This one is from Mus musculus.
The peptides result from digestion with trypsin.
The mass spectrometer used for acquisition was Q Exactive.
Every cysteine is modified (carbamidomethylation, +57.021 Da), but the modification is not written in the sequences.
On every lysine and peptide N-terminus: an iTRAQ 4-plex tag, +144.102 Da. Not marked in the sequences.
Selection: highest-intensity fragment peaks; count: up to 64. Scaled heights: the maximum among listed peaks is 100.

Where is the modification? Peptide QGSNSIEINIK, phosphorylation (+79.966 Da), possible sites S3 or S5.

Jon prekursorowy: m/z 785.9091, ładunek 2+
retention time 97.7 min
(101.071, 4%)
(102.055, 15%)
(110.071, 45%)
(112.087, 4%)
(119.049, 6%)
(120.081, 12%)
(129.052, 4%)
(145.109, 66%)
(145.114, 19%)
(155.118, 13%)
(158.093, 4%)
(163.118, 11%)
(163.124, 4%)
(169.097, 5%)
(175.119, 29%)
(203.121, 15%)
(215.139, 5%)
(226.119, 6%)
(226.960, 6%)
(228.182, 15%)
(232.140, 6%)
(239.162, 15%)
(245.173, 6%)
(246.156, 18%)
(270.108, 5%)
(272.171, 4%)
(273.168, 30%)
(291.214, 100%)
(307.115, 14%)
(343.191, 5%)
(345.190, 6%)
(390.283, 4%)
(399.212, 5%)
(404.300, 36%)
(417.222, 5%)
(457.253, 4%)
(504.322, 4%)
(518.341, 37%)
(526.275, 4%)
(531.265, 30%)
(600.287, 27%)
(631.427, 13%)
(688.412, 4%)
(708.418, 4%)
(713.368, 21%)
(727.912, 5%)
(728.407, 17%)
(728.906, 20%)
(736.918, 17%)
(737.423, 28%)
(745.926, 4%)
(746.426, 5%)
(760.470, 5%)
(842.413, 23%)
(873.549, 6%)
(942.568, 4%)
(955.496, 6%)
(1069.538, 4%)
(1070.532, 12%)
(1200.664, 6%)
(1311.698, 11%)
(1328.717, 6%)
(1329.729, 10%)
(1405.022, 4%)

S5, not S3, is consistent with b3 at 417.222 and b4 at 531.265. The site is S5, and the peptide is written QGSNS(+79.97)IEINIK.

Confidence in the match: 0.99
Ion assignments:
101.07	immonium Q
102.06	immonium E
145.11	whole tag
245.17	a1
273.17	b1
291.21	y1
399.21	b3-18
404.30	y2
417.22	b3
518.34	y3
531.27	b4
600.29	b5-98
631.43	y4
713.37	b6-98
736.92	prec-98^2
737.42	prec-98^2 13C
760.47	y5
842.41	b7-98
873.55	y6
942.57	y7-98
955.50	b8-98
1069.54	b9-98
1200.66	y10-98